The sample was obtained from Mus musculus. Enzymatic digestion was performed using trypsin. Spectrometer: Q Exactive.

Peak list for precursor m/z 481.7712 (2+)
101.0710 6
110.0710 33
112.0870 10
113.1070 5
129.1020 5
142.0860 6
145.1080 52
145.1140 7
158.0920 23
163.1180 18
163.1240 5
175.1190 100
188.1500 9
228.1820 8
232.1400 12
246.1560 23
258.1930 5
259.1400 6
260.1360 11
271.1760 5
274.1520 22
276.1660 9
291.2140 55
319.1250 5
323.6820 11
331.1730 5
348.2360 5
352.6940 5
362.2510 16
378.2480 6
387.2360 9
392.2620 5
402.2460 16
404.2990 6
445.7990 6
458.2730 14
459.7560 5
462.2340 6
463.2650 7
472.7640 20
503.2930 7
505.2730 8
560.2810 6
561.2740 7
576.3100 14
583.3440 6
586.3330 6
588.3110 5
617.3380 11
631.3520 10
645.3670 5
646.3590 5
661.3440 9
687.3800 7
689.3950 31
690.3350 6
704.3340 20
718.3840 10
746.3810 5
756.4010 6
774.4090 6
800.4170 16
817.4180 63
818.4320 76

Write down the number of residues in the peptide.
It contains 7 residues.

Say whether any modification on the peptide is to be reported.
Yep: an iTRAQ 4-plex tag on the N-terminus.

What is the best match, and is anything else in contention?
(itraq4)-ELAQTTR
How sure: 99%
Close rivals: nothing close

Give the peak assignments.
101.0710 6 imm(Q)
110.0710 33 ?
112.0870 10 imm(R-NH3)
113.1070 5 ?
129.1020 5 ?
142.0860 6 ?
145.1080 52 cleaved tag
145.1140 7 ?
158.0920 23 y1-NH3+
163.1180 18 ?
163.1240 5 ?
175.1190 100 y1+
188.1500 9 ?
228.1820 8 ?
232.1400 12 ?
246.1560 23 a1+
258.1930 5 ?
259.1400 6 y2-NH3+
260.1360 11 ?
271.1760 5 ?
274.1520 22 b1+
276.1660 9 y2+
291.2140 55 ?
319.1250 5 ?
323.6820 11 ?
331.1730 5 ?
348.2360 5 ?
352.6940 5 ?
362.2510 16 ?
378.2480 6 ?
387.2360 9 b2+
392.2620 5 ?
402.2460 16 ?
404.2990 6 ?
445.7990 6 ?
458.2730 14 b3+
459.7560 5 ?
462.2340 6 ?
463.2650 7 ?
472.7640 20 p-H2O++
503.2930 7 ?
505.2730 8 y4+
560.2810 6 ?
561.2740 7 ?
576.3100 14 y5+
583.3440 6 ?
586.3330 6 b4+
588.3110 5 ?
617.3380 11 ?
631.3520 10 ?
645.3670 5 ?
646.3590 5 ?
661.3440 9 ?
687.3800 7 b5+
689.3950 31 y6+
690.3350 6 ?
704.3340 20 ?
718.3840 10 ?
746.3810 5 ?
756.4010 6 ?
774.4090 6 ?
800.4170 16 ?
817.4180 63 ?
818.4320 76 ?